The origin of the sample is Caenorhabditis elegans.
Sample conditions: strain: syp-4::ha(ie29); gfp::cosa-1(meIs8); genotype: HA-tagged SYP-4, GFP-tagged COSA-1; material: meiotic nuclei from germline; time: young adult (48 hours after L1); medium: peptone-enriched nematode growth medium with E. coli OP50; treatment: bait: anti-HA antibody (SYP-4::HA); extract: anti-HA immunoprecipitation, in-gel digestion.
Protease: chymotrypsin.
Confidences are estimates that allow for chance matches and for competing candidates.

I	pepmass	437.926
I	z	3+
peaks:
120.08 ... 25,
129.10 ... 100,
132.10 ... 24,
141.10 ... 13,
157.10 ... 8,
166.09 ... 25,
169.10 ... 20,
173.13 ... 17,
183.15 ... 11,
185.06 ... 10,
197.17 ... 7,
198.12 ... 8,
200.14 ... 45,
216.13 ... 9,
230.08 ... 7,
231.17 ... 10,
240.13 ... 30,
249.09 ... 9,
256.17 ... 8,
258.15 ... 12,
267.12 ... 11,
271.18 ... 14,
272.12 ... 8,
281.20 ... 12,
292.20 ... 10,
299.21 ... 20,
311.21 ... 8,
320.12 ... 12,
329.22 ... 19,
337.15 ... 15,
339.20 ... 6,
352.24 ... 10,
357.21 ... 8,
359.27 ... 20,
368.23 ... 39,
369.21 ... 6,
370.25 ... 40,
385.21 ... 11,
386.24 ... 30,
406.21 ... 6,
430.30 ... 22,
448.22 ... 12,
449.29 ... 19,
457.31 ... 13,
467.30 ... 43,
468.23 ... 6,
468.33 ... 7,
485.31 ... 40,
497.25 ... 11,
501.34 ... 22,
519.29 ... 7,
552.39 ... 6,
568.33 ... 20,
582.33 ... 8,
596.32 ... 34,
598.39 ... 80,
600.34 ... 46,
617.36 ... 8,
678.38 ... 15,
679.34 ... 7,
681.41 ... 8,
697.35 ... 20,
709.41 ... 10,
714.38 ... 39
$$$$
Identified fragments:
129.10 internal GV-CO
132.10 y1
141.10 internal PA-CO
157.10 internal GV
169.10 internal PA
198.12 b2-H2O
200.14 internal AK
216.13 b2
230.08 internal DN
231.17 y2
240.13 internal PAA
258.15 internal SIG
271.18 internal AAK
272.12 internal GVD
299.21 internal AKV
311.21 b3-H2O
329.22 b3
357.21 internal SIGV
359.27 y3
368.23 b4-H2O
369.21 b4-NH3
370.25 internal AAKV
385.21 internal IGVD
386.24 b4
430.30 y4
457.31 a5
467.30 b5-H2O
485.31 b5
501.34 y5
582.33 b6-H2O
598.39 y6
600.34 b6
697.35 b7-NH3
714.38 b7
Rank 1: KSIGVDNPAAKVL (confident)
Formula: C58H102N16O18
Source protein: T-complex protein 1 subunit beta (cct-2, P47207)
Location: 69-81
Order taken from the database: K1-S2